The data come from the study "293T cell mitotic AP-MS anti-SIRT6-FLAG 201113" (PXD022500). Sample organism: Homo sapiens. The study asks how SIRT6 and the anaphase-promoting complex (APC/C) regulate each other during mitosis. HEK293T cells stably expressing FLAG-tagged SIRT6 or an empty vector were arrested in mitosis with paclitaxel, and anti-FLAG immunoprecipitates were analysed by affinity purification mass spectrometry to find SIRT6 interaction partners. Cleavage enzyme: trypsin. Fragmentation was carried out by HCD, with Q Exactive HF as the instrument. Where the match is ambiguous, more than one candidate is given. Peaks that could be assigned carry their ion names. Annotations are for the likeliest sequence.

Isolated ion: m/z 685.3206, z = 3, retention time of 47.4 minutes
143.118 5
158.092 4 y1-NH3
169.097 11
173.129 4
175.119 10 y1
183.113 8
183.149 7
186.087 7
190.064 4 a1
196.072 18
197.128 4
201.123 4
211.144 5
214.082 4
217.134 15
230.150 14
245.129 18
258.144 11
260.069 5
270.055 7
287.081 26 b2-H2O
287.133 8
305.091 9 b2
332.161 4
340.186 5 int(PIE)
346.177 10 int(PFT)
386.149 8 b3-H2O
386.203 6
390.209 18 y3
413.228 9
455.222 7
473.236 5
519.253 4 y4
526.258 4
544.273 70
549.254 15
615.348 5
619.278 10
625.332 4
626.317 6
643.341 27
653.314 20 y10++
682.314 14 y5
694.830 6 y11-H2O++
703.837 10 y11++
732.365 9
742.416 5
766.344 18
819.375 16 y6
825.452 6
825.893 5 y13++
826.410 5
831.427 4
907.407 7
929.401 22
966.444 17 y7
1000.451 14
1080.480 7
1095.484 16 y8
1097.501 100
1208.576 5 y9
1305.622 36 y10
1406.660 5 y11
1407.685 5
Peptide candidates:
1. (cam)-C(cam)SVPFTPIEFHYENTR 70%
Measured neutral mass: 2052.940 Da